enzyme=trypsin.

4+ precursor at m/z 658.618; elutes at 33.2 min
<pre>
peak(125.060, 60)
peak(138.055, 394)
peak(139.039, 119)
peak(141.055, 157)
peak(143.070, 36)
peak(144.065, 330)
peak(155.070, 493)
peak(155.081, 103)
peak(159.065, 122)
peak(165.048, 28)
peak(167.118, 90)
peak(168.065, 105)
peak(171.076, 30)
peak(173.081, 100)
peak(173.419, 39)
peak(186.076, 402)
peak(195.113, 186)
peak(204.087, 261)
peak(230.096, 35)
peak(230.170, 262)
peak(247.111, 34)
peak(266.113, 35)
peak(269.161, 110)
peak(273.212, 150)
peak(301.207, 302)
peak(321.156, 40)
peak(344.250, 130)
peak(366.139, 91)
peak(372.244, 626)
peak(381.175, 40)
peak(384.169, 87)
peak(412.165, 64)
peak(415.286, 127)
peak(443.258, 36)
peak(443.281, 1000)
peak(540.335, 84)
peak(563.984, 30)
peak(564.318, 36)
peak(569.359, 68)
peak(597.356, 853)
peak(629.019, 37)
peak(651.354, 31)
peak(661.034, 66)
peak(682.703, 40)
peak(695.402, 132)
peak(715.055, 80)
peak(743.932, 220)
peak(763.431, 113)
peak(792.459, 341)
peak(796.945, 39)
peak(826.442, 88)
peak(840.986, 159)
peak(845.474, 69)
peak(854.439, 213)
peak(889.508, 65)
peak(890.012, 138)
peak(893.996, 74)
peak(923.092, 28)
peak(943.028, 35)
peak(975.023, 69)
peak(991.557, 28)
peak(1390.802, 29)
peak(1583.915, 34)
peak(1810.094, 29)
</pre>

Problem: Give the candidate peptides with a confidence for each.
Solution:
- [TMT6plex]-AAAPGPC[Carbamidomethyl]PPPPPPPRPSK[TMT6plex]PTPS (near certain, 99%)

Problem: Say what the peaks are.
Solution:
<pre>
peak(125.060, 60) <n/a>
peak(138.055, 394) <n/a>
peak(139.039, 119) <n/a>
peak(141.055, 157) <n/a>
peak(143.070, 36) <n/a>
peak(144.065, 330) <n/a>
peak(155.070, 493) <n/a>
peak(155.081, 103) <int PG>
peak(159.065, 122) <n/a>
peak(165.048, 28) <n/a>
peak(167.118, 90) <int PP-CO>
peak(168.065, 105) <n/a>
peak(171.076, 30) <n/a>
peak(173.081, 100) <n/a>
peak(173.419, 39) <n/a>
peak(186.076, 402) <n/a>
peak(195.113, 186) <int PP>
peak(204.087, 261) <n/a>
peak(230.096, 35) <n/a>
peak(230.170, 262) <intact tag>
peak(247.111, 34) <n/a>
peak(266.113, 35) <n/a>
peak(269.161, 110) <n/a>
peak(273.212, 150) <a1>
peak(301.207, 302) <b1>
peak(321.156, 40) <n/a>
peak(344.250, 130) <a2>
peak(366.139, 91) <n/a>
peak(372.244, 626) <b2>
peak(381.175, 40) <n/a>
peak(384.169, 87) <n/a>
peak(412.165, 64) <int PGPC[Carbamidomethyl]>
peak(415.286, 127) <a3>
peak(443.258, 36) <n/a>
peak(443.281, 1000) <b3>
peak(540.335, 84) <b4>
peak(563.984, 30) <n/a>
peak(564.318, 36) <n/a>
peak(569.359, 68) <a5>
peak(597.356, 853) <b5>
peak(629.019, 37) <n/a>
peak(651.354, 31) <n/a>
peak(661.034, 66) <n/a>
peak(682.703, 40) <n/a>
peak(695.402, 132) <y11^2>
peak(715.055, 80) <n/a>
peak(743.932, 220) <y12^2>
peak(763.431, 113) <n/a>
peak(792.459, 341) <y13^2>
peak(796.945, 39) <n/a>
peak(826.442, 88) <a7>
peak(840.986, 159) <y14^2>
peak(845.474, 69) <n/a>
peak(854.439, 213) <b7>
peak(889.508, 65) <y15^2>
peak(890.012, 138) <n/a>
peak(893.996, 74) <n/a>
peak(923.092, 28) <n/a>
peak(943.028, 35) <n/a>
peak(975.023, 69) <n/a>
peak(991.557, 28) <n/a>
peak(1390.802, 29) <n/a>
peak(1583.915, 34) <y13>
peak(1810.094, 29) <n/a>
</pre>

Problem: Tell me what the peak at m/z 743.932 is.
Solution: At m/z 743.932 the ion is y12^2, which denotes the last 12 residues (PPPPRPSKPTPS), charge 2+.

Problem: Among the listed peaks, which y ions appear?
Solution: y11, y12, y13, y14 and y15.

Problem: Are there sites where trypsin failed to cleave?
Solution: It has none.

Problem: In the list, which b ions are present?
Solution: b1, b2, b3, b4, b5 and b7.